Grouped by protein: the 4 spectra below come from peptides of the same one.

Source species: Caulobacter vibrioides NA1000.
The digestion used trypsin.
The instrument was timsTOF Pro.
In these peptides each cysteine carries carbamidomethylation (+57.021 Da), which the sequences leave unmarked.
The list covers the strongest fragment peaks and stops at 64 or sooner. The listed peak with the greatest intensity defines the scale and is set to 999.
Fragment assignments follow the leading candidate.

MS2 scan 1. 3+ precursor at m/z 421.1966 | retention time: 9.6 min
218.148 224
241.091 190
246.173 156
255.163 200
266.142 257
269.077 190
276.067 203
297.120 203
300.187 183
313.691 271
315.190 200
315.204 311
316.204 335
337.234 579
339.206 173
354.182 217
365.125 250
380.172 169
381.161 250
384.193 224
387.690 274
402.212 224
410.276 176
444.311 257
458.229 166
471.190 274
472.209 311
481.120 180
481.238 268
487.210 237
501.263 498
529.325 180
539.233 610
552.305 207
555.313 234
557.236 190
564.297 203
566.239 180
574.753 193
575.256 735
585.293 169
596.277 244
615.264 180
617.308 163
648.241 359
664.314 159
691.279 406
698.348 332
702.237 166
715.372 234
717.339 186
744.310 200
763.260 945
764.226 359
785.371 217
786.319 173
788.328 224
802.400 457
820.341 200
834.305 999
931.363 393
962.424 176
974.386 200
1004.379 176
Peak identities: y(2) = 218.15, y(3) = 315.20, y(6) = 715.37, y(7) = 802.40, y(8) = 962.42, y(9)++ = 539.23, y(10)++ = 574.75, y(6)-NH3 = 698.35, y(7)-NH3 = 785.37, y(10)-NH3++ = 566.24
Match: LADCSERDPAK
Confidence in the match: confident, 99%
Alternatives: none found

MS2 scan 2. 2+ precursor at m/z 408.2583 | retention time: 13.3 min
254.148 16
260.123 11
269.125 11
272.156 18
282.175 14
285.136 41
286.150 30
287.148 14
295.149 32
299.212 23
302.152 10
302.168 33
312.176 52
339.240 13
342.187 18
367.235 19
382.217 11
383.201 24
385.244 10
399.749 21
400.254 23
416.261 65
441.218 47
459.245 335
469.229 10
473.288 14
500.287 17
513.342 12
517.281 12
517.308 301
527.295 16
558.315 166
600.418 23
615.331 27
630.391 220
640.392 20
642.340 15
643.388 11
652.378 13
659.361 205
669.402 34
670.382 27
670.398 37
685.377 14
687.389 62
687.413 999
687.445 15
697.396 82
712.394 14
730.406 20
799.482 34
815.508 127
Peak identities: y(3) = 416.26, y(4) = 517.31, y(5) = 630.39, y(6) = 687.41, b(4) = 400.25, b(5) = 513.34, y(2)-NH3 = 286.15, y(4)-NH3 = 500.29, y(6)-H2O = 669.40, y(6)-NH3 = 670.38, prec = 815.51, int. GLTI = 385.24
Match: KGLTIQR
Confidence in the match: confident, 99%
Alternatives: none found

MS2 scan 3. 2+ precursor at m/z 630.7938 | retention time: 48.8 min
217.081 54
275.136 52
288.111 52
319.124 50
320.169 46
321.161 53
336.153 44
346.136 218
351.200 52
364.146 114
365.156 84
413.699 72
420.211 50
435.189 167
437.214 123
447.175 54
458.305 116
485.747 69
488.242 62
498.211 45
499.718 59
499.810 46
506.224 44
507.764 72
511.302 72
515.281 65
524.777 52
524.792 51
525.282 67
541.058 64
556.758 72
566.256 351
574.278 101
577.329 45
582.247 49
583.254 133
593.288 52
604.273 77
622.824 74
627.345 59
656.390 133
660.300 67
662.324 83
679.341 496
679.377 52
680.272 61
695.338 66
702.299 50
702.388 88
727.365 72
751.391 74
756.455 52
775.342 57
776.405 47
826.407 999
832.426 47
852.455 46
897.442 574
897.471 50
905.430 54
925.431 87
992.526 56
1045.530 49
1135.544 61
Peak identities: y(3) = 437.21, y(4) = 566.26, y(5) = 679.34, y(6) = 826.41, y(7) = 897.44, b(2) = 217.08, b(3) = 364.15, b(4) = 435.19, b(5) = 582.25, b(6) = 695.34, y(5)-NH3 = 662.32, b(3)-H2O = 346.14, a(3) = 336.15
Match: DTFAFIEFDR
Confidence in the match: probable, 90%
Alternatives: none found

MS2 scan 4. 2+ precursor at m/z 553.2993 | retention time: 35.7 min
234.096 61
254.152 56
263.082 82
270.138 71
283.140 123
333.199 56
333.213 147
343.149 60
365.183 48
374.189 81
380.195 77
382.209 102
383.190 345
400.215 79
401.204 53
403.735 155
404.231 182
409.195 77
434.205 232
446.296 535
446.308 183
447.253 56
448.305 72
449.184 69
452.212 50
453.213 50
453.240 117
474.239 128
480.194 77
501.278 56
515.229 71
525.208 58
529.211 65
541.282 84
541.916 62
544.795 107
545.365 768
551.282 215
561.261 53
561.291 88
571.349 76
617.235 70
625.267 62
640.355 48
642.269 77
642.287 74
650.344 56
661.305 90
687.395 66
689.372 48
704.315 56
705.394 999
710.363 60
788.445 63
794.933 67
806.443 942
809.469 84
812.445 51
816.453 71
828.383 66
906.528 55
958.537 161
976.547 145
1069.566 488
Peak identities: y(3) = 333.21, y(4) = 446.30, y(5) = 545.37, y(6) = 705.39, y(7) = 806.44, y(9) = 976.55, b(4) = 401.20, y(9)-H2O = 958.54, b(4)-H2O = 383.19, b(6)-H2O = 642.29, int. LTCV = 474.24
Match: EGLTCVLSVK
Confidence in the match: confident, 99%
Alternatives: none found

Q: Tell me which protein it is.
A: DNA gyrase subunit B (gyrB, B8GXQ0).

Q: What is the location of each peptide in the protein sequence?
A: DTFAFIEFDR (190-199), EGLTCVLSVK (334-343), LADCSERDPAK (424-434), KGLTIQR (734-740).

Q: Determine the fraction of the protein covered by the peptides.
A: 38/805 residues (5%).